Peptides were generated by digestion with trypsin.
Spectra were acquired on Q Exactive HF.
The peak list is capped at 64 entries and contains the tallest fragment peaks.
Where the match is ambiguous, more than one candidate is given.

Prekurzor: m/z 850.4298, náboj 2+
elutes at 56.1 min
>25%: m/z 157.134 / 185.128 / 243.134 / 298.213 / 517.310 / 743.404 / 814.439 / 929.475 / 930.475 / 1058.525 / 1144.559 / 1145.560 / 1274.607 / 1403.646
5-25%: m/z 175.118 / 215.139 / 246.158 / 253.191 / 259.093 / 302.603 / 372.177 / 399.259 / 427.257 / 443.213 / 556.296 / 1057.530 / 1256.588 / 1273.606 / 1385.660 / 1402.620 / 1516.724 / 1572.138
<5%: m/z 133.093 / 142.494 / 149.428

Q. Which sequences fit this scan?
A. AIIEESQDAPEGTLAR
Match probability: 99%

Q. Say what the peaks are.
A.
mz,ion
175.118,y1
246.158,y2
517.310,y5
743.404,y7
814.439,y8
929.475,y9
1057.530,y10
1144.559,y11
1273.606,y12
1402.620,y13
185.128,b2
298.213,b3
427.257,b4
556.296,b5
1256.588,y12-NH3
157.134,a2
399.259,a4
215.139,internal TL
243.134,internal IE
259.093,internal EE
372.177,internal IEE

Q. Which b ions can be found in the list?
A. b2, b3, b4 and b5.

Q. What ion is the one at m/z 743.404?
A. The ion y7 accounts for m/z 743.404: the last 7 residues (PEGTLAR), charge 1+.

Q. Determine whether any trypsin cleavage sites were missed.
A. No site was missed.